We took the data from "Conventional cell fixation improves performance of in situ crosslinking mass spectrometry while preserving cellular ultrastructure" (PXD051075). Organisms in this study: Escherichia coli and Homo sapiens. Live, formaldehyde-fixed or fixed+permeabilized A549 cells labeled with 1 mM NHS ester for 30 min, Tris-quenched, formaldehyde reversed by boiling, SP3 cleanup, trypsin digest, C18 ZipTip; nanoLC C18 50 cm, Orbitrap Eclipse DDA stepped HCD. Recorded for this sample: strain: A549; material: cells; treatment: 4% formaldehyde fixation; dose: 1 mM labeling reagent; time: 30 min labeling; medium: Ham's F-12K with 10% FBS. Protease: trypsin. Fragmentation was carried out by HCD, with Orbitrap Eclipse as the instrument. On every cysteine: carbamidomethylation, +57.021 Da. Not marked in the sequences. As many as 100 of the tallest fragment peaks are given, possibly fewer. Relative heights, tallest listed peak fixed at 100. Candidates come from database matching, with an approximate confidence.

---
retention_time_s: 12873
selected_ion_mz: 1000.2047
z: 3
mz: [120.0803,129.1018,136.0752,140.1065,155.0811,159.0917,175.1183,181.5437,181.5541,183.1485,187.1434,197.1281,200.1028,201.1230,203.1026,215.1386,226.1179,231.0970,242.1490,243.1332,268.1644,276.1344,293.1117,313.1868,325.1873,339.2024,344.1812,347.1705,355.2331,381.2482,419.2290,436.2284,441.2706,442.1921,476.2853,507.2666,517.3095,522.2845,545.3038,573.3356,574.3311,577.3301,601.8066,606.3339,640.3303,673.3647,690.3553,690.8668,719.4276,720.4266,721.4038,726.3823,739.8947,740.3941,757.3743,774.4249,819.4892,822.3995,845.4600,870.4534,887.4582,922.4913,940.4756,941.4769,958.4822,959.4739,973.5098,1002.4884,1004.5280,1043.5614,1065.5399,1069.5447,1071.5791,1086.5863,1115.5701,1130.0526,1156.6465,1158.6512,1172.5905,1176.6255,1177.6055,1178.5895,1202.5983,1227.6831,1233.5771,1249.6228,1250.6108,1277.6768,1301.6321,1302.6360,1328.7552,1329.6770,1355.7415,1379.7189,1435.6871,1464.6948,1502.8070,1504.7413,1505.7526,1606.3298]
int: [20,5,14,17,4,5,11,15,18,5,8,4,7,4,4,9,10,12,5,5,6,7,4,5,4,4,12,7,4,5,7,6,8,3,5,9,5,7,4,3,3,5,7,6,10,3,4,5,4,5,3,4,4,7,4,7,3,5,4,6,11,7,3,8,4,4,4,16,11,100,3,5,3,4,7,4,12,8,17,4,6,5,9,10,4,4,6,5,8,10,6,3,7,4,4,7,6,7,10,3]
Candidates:
1) TELIGDQLAQLNTVFQALPTAAWGATLR [0.99]
PTMs: none | Monoisotopic mass: 2997.5924 Da | Error: -0.0 ppm | Bonds covered: 14 of 27 | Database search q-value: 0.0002 | Organism: Homo sapiens | Measured neutral mass: 2997.592 Da
Assignments: 1043.5614 -> y10+; 120.0803 -> imm. F; 1156.6465 -> y11+; 344.1812 -> b3+; 231.0970 -> b2+; 175.1183 -> y1+; 1227.6831 -> y12+; 522.2845 -> y10++; 347.1705 -> internal FQA; 1355.7415 -> y13+; 774.4249 -> y7+; 1502.8070 -> y14+; 870.4534 -> b8+; 517.3095 -> y5+; 313.1868 -> internal QLA; 1069.5447 -> b10+; 159.0917 -> imm. W; 203.1026 -> a2+; 1379.7189 -> b13-H2O+; 845.4600 -> y8+; 757.3743 -> b7+